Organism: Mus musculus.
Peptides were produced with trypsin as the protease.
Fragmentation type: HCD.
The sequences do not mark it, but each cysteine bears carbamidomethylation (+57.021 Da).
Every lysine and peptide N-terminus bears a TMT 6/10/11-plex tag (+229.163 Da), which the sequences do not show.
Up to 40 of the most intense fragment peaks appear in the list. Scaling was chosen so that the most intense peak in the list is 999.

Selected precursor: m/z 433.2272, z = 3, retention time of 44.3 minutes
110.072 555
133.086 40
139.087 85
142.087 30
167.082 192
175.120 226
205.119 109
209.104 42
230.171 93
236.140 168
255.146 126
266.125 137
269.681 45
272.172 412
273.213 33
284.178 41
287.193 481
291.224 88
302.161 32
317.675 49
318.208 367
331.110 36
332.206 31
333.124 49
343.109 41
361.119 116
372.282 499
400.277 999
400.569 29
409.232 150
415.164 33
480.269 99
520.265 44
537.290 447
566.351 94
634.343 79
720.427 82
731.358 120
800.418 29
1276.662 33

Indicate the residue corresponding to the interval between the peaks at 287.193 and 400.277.
The two peaks differ by 113.084; this matches leucine or isoleucine (L/I), residue mass 113.084.

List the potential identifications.
GLPS[Phospho]PGAHPR
Match probability: 0.99

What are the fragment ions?
175.12,y1+
272.17,y2+
409.23,y3+
205.12,y3++
480.27,y4+
537.29,y5+
634.34,y6+
317.68,y6++
287.19,b1+
400.28,b2+
255.15,y2-NH3+
520.27,y5-NH3+
800.42,y8-H3PO4+
566.35,b4-H3PO4+
720.43,b6-H3PO4+
372.28,a2+
400.57,p-H3PO4+++
209.10,AH internal
266.13,GAH internal
110.07,Imm-H
230.17,whole tag

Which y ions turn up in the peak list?
y1, y2, y3, y4, y5 and y6.

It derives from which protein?
Rab effector MyRIP (Myrip, Q8K3I4), residues 537 to 546.

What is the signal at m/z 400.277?
Peak at m/z 400.277, assigned b2+: the first 2 residues (GL), charge 1+.